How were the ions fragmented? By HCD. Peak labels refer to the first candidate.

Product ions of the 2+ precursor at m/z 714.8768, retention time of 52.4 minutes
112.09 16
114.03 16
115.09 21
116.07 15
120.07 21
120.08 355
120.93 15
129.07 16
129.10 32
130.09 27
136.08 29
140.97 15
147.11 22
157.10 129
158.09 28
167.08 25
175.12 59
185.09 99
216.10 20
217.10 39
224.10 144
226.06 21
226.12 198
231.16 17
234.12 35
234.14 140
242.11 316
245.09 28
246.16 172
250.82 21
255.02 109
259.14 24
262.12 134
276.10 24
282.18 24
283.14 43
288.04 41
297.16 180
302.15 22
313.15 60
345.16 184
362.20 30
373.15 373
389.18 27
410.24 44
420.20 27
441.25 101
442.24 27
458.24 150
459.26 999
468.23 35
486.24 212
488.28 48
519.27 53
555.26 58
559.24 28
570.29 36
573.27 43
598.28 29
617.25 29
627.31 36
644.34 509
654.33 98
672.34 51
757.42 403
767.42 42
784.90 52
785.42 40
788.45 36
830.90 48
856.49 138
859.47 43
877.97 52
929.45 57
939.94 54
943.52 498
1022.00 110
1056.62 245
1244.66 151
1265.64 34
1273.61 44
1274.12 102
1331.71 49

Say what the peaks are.
y1-H2O 129.10 | y1-NH3 130.09 | y1 147.11 | a2 157.10 | b2-H2O 167.08 | b2 185.09 | internal QS 216.10 | b3-H2O 224.10 | internal QP 226.12 | y2 234.14 | b3 242.11 | internal SGM 276.10 | internal GQP 283.14 | internal GML 302.15 | internal PQS 313.15 | a4 345.16 | y3 362.20 | b4 373.15 | internal SGML 389.18 | y4-H2O 441.25 | a5 458.24 | y4 459.26 | b5-H2O 468.23 | b5 486.24 | b6-H2O 555.26 | y5-NH3 570.29 | b6 573.27 | y6-NH3 627.31 | y6 644.34 | b7-H2O 654.33 | b7 672.34 | y7 757.42 | b8 785.42 | y8 856.49 | y9 943.52 | y12 1244.66 | y13 1331.71

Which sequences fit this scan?
PSGMLSVLGQPQSK (confidence 0.99)

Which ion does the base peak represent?
m/z 459.26 = y4; the last 4 residues (PQSK), charge 1+.

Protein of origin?
Malonyl-CoA-acyl carrier protein transacylase, mitochondrial (MCAT, Q8IVS2), residues 190 to 203.

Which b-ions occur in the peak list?
b2, b3, b4, b5, b6, b7 and b8.